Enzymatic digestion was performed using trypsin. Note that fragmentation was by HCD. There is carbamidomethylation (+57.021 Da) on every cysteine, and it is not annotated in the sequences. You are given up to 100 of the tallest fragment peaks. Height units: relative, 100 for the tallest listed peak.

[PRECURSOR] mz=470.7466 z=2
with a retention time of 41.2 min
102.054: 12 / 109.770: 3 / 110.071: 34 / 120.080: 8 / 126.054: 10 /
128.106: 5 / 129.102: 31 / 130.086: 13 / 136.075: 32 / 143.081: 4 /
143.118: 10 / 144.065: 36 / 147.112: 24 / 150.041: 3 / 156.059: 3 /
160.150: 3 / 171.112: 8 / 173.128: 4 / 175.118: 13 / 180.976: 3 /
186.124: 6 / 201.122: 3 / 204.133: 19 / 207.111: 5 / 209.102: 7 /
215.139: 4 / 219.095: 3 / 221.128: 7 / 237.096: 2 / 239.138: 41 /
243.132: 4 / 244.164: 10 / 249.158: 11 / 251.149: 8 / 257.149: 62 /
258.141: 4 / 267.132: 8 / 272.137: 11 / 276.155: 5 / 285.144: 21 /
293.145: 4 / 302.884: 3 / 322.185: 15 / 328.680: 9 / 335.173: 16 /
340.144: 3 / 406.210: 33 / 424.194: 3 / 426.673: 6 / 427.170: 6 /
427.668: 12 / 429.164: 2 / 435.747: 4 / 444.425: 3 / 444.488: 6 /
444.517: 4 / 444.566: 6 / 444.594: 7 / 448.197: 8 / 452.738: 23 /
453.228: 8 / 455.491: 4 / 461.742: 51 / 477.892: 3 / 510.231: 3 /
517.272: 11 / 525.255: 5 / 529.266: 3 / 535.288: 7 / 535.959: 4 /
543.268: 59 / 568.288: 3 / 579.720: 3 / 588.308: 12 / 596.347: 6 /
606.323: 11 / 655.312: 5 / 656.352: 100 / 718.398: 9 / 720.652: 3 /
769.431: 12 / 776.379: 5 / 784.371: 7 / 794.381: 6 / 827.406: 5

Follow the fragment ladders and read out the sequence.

Precursor at m/z 470.7466 and 2+, hence neutral mass 939.479 Da.

y ions, from the C-terminus, starting at water plus a proton (19.018):
y1 147.112: +128.094 = K
y2 204.133: +57.021 = G
y3 335.173: +131.040 = M
y4 406.210: +71.037 = A
y5 543.268: +137.058 = H
y6 656.352: +113.084 = L/I
y7 769.431: +113.079 = L/I
Last y ion to MH+: 171.05 = possibly G + N (order not shown)

In the b series, reading runs from the N-terminus and begins at a proton (1.007):
b2 285.144: +284.137 = possibly F + H (order not shown)
b4 535.288: +250.144 = possibly H + L/I (order not shown)
b5 606.323: +71.035 = A
b7 794.381: +188.058 = possibly G + M (order not shown)
From the last b ion to the whole peptide (MH+ - H2O): 128.09 = K

Result: <171.05>LLHAMGK, incomplete where a mass is shown. I and L are not distinguished.

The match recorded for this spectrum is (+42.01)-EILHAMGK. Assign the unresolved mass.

171.05 = (+42.01)-E (calculated 171.053)
Its calculated mass is 939.485 Da, and the precursor gives 939.479.

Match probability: 99%
Interpreted peaks: imm E (102.054), imm H (110.071), y1-H2O (129.102), y1-NH3 (130.086), a1 (144.065), y1 (147.112), y2-H2O (186.124), y2 (204.133), internal HA (209.102), internal LH (251.149), a2 (257.149), b2-H2O (267.132), y5²⁺ (272.137), b2 (285.144), internal LHA (322.185), y6²⁺ (328.680), y3 (335.173), internal HAM (340.144), y4 (406.210), internal LHAM (453.228), p-H2O²⁺ (461.742), b4-H2O (517.272), b4 (535.288), y5 (543.268), b5-H2O (588.308), b5 (606.323), y6 (656.352), y7 (769.431), b7-H2O (776.379), b7 (794.381)